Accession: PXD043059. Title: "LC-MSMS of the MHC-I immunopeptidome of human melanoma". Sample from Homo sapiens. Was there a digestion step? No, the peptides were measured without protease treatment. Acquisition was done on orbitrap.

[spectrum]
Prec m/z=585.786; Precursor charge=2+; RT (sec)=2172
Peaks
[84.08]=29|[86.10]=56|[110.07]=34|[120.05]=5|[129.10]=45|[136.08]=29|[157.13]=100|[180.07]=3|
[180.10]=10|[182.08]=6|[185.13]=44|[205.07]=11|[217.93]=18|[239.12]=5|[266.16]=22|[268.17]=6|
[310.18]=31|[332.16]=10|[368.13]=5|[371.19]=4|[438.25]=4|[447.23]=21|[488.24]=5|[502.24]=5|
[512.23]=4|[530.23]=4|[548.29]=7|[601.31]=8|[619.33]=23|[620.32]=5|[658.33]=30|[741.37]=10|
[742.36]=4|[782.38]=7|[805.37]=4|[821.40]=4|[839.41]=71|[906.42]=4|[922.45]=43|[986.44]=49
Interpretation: ALM[Oxidation]GYATHKY
Match confidence: almost certain, 99%
Next best: none found
Explained intensity: 80%
Backbone bonds with an ion: 8 of 9
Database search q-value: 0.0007
From protein: Interferon alpha-inducible protein 6 (IFI6, P09912)
Position in protein: 113-122
Measured neutral mass: 1169.557 Da
Residues the ladder does not order: A1-L2
Peaks accounted for: 84.08: Imm-K-NH3; 86.10: Imm-L/I; 110.07: Imm-H; 136.08: Imm-Y; 157.13: a2; 182.08: y1; 185.13: b2; 205.07: int(M[Oxidation]G); 239.12: int(TH); 266.16: int(HK); 268.17: b3-CH4SO; 310.18: y2; 332.16: b3; 368.13: int(M[Oxidation]GY); 438.25: int(ATHK); 447.23: y3; 548.29: y4; 601.31: y5-H2O; 619.33: y5; 782.38: y6; 821.40: y7-H2O; 839.41: y7; 922.45: y8-CH4SO; 986.44: y8